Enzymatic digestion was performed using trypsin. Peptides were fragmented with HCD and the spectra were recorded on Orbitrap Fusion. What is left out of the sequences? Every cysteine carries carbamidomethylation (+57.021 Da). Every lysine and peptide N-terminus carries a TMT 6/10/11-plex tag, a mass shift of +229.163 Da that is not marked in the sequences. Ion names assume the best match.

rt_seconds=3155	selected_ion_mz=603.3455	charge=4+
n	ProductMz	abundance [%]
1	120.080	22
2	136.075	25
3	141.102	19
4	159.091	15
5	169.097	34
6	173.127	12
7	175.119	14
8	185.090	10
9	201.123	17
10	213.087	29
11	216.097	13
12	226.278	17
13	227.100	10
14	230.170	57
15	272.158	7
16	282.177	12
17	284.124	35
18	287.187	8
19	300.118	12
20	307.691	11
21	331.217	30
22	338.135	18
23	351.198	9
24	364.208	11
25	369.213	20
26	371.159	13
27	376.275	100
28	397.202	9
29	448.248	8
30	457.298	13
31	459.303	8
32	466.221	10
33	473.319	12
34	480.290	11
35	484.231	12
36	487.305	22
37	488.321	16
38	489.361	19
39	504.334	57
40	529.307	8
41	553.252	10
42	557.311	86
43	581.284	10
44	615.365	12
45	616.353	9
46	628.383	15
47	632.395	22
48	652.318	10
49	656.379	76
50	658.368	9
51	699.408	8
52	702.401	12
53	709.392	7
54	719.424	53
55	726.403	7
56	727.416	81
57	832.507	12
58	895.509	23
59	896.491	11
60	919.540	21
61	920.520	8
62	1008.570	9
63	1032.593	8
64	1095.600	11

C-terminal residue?
Lysine (K)

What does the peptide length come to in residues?
It has 19 residues.

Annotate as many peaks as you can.
y1 +K: 376.275
y2 +Q: 504.334
y3 +Q: 632.395
y4 +S: 719.424
y5 +I: 832.507
y6 +S: 919.540
y10(2+): 658.368
b1 +T: 331.217
b3 +PE: 557.311
b4 +V: 656.379
b5 +A: 727.416
b7 +PA: 895.509
y2-NH3: 487.305
y3-NH3: 615.365
y4-NH3: 702.401
a4: 628.383
internal AP-CO: 141.102
internal AP: 169.097
internal LS-CO: 173.127
internal SP: 185.090
internal LS: 201.123
internal PD: 213.087
internal SQ: 216.097
internal PE: 227.100
internal ALS: 272.158
internal PDA: 284.124
internal SPD: 300.118
internal PALS: 369.213
internal SPDA: 371.159
intact tag: 230.170

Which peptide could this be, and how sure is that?
TPEVAPALSPDALSISQQK (high)

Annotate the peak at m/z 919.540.
What appears at m/z 919.540 is y6, namely the last 6 residues (SISQQK), charge 1+.

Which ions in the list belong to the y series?
y1, y2, y3, y4, y5, y6 and y10.

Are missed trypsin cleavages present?
Zero missed sites.

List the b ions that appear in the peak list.
b1, b3, b4, b5 and b7.